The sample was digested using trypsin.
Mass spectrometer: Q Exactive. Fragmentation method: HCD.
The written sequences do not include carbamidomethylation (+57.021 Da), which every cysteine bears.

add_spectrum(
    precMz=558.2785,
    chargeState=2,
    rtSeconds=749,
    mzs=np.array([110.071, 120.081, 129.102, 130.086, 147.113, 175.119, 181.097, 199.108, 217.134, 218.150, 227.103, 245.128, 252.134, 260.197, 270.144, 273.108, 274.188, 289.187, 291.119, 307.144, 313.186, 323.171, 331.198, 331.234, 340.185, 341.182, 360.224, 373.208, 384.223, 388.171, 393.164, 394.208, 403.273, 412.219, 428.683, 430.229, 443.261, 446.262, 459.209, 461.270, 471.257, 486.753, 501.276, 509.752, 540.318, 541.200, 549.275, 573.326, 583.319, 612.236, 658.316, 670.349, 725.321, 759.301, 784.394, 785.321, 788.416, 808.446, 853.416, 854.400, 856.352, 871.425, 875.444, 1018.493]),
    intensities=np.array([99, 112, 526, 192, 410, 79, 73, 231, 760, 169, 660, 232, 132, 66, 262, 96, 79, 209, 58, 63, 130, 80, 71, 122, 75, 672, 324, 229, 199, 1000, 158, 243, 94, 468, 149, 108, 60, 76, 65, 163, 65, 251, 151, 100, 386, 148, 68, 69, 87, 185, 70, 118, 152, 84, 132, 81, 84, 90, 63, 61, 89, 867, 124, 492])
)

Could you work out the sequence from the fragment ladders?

The precursor's neutral mass is 1114.542 Da, given m/z 558.2785 and charge 2+.

y ions in order from the C-terminus, measured from water plus a proton (19.018):
y1 147.113: +128.095 = K
y2 260.197: +113.084 = L/I
y3 331.234: +71.037 = A
y4 446.262: +115.028 = tentatively D
y5 583.319: +137.057 = H
y6 670.349: +87.030 = S
y7 784.394: +114.045 = N
y8 871.425: +87.031 = S
y9 1018.493: +147.068 = F
From the last y ion up to MH+: 97.06 = P

The b ladder begins at 1.007 (a proton) and is read from the N-terminus:
b2 245.128: +244.121 = possibly F + P, or L/I + M (order not shown)
b ion 785.321: +540.193 = residues not identified by this step
b ion 856.352: +71.031 = A
Last b ion to whole peptide (MH+, less water): 241.19 = possibly K + L/I (order not shown)

Sequence with mass gaps: PFSNSH[115.028 Da]ALK. Mass does not tell L from I, so L stands for either.

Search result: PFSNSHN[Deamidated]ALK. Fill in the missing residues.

115.028 = N[Deamidated] (calculated 115.027)
Peptide mass: 1114.541 Da (calculated).

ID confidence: 99%
Matched peaks:
110.071 → immonium H
120.081 → immonium F
129.102 → y1-H2O
130.086 → y1-NH3
147.113 → y1
217.134 → a2
245.128 → b2
260.197 → y2
331.234 → y3
393.164 → b7++
428.683 → b8++
446.262 → y4
509.752 → y9++
549.275 → precursor-H2O++
583.319 → y5
670.349 → y6
784.394 → y7
785.321 → b7
853.416 → y8-H2O
854.400 → y8-NH3
856.352 → b8
871.425 → y8
1018.493 → y9